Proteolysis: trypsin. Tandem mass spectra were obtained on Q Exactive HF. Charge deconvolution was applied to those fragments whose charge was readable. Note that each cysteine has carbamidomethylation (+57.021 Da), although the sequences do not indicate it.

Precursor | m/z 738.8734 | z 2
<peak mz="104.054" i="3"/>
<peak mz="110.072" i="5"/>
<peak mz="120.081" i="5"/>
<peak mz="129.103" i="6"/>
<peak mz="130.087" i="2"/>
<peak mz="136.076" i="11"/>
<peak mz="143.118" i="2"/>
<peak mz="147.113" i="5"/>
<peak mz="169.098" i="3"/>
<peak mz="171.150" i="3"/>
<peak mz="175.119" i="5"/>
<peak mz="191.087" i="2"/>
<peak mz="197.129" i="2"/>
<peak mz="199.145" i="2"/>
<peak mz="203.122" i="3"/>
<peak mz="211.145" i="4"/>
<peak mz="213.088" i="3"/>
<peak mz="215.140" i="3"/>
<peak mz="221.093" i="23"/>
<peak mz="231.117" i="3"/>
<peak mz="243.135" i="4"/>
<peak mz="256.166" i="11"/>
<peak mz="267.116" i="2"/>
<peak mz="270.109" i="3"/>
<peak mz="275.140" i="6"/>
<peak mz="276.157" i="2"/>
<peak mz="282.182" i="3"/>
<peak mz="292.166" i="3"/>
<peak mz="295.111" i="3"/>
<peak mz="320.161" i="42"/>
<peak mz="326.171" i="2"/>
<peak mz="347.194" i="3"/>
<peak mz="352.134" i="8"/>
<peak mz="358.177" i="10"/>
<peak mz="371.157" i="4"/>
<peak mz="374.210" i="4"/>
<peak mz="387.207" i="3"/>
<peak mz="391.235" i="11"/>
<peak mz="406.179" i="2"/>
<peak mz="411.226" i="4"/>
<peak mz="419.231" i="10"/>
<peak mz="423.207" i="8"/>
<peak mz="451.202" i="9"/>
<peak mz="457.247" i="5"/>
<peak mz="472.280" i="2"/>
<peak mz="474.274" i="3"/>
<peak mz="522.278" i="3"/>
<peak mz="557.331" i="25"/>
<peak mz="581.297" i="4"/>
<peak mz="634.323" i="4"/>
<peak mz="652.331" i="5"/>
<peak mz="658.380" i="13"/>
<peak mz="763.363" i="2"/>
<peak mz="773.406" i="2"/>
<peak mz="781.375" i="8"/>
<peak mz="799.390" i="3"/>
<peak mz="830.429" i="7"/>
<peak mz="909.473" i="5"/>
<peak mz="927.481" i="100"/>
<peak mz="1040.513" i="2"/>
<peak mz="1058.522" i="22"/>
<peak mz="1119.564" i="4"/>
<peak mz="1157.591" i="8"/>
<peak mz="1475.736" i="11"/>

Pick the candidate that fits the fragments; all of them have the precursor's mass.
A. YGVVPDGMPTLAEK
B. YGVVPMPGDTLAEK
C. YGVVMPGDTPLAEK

Best fit: C

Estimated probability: 0.99
Ions assigned:
ion	m/z
Imm-M	104.054
y1-18	129.103
y1-17	130.087
Imm-Y	136.076
y1	147.113
int(VV-28)	171.150
int(VV)	199.145
int(VM-28)	203.122
int(PL)	211.145
b2	221.093
int(VM)	231.117
int(GVV)	256.166
int(PGD)	270.109
y2	276.157
int(PLA)	282.182
a3	292.166
b3	320.161
y3	347.194
int(PGDT)	371.157
y7^2+	387.207
a4	391.235
int(PLAE)	411.226
b4	419.231
y5	557.331
int(PGDTPL)	581.297
y6	658.380
y7	773.406
y8	830.429
y9-18	909.473
y9	927.481
y10-18	1040.513
y10	1058.522
y11	1157.591